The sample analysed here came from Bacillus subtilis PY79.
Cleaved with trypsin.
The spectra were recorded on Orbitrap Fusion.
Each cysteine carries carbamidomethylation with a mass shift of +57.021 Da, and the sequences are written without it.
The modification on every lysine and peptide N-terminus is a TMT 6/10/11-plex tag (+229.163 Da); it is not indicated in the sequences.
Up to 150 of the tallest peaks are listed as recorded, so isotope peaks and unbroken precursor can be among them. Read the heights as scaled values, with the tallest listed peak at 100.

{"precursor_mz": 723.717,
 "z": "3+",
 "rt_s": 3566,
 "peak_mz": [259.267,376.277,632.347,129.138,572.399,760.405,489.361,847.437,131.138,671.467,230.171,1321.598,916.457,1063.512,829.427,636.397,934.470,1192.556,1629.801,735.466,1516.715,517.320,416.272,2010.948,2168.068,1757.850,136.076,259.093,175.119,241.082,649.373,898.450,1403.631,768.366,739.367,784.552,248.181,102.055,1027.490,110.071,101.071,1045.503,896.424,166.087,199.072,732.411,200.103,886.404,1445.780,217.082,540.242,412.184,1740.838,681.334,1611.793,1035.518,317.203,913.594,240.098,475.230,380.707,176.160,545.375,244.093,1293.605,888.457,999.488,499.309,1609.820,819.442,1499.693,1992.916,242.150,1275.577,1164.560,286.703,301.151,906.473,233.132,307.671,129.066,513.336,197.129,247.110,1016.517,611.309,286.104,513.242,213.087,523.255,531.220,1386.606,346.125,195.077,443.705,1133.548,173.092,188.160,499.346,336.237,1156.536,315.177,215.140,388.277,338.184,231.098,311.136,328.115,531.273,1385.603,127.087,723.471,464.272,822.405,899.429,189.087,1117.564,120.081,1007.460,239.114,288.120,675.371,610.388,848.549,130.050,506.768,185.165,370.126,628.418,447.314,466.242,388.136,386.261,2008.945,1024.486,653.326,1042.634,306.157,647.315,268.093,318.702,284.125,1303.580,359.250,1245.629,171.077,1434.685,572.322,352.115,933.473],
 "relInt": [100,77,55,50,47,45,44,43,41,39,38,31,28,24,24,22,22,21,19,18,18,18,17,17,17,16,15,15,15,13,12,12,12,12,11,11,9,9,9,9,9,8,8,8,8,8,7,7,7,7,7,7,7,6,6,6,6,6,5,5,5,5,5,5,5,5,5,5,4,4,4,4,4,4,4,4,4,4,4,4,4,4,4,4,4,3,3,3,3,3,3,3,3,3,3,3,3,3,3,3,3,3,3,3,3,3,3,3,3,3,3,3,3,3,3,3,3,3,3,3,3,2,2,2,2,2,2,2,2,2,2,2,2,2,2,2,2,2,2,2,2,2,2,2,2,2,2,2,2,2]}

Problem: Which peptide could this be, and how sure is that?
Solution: SVTDQSSEEEIVM[Oxidation]IK
ID confidence: confident
Also possible: none found

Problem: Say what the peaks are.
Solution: 376.277 = y1; 632.347 = b4; 129.138 = reporter ion; 572.399 = y3-CH4SO; 760.405 = b5; 489.361 = y2; 847.437 = b6; 131.138 = reporter ion; 671.467 = y4-CH4SO; 230.171 = whole tag; 1321.598 = b10; 916.457 = b7-H2O; 1063.512 = b8; 829.427 = b6-H2O; 636.397 = y3; 934.470 = b7; 1192.556 = b9; 735.466 = y4; 1516.715 = b12-NH3; 517.320 = b3; 416.272 = b2; 259.093 = int(EE); 241.082 = int(EE-H2O); 784.552 = y5-CH4SO; 102.055 = E immonium; 101.071 = Q immonium; 1045.503 = b8-H2O; 199.072 = int(TD-H2O); 732.411 = a5; 217.082 = int(TD); 1035.518 = a8; 317.203 = b1; 913.594 = y6-CH4SO; 244.093 = int(DQ); 1293.605 = a10; 499.309 = b3-H2O; 819.442 = a6; 1164.560 = a9; 286.703 = y3-CH4SO++; 906.473 = a7; 247.110 = int(VM[Oxidation]); 346.125 = int(SEE); 388.277 = a2; 231.098 = int(EE-CO); 328.115 = int(SEE-H2O); 189.087 = int(TD-CO); 848.549 = y5; 370.126 = int(EEE-H2O); 388.136 = int(EEE); 1042.634 = y7-CH4SO; 318.702 = y3++; 1303.580 = b10-H2O; 359.250 = y1-NH3; 1434.685 = b11